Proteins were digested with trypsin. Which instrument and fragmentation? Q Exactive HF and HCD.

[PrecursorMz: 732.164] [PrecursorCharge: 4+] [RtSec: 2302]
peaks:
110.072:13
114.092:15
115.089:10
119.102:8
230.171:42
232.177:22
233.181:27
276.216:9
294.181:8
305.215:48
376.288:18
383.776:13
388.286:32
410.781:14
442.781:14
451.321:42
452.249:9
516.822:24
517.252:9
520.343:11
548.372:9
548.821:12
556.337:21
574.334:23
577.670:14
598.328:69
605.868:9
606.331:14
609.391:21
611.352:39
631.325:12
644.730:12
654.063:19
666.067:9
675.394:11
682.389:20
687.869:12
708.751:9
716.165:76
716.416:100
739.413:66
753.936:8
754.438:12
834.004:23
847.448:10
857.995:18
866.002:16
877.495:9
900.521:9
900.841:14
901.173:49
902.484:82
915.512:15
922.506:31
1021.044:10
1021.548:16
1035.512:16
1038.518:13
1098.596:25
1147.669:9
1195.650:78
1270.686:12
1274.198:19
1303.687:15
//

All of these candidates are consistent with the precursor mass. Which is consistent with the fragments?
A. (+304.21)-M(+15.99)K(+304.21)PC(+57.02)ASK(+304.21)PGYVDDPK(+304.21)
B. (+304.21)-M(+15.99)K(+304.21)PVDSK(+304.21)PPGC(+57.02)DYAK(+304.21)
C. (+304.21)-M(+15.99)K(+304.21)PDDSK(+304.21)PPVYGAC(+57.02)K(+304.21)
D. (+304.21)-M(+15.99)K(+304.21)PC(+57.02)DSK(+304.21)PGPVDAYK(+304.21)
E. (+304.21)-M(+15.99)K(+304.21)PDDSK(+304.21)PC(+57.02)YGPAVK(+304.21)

(+304.21)-M(+15.99)K(+304.21)PDDSK(+304.21)PPVYGAC(+57.02)K(+304.21), choice C. Ion types: b and y; matched: 6 for A, 4 for B, 17 for C, 4 for D and 13 for E.

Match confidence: 99%
Fragment matches: {"451.321": "y1 +K(+304.21)", "611.352": "y2 +C(+57.02)", "682.389": "y3 +A", "739.413": "y4 +G", "1098.596": "y7 +PVY", "1195.650": "y8 +P", "598.328": "y8 2+", "857.995": "y10 2+ +SK(+304.21)", "915.512": "y11 2+ +D", "1021.548": "y13 2+ +PD", "452.249": "b1 +(+304.21)-M(+15.99)", "442.781": "b2 2+ +K(+304.21)", "548.821": "b4 2+ +PD", "606.331": "b5 2+ +D", "866.002": "b7 2+ +SK(+304.21)", "577.670": "b7 3+", "675.394": "b10 3+ +PPV", "1147.669": "b5-CH4SO", "716.165": "precursor-CH4SO 4+", "294.181": "internal PPV", "847.448": "internal PDDSK(+304.21)", "305.215": "whole tag", "716.416": "precursor-CH4SO 4+ isotope"}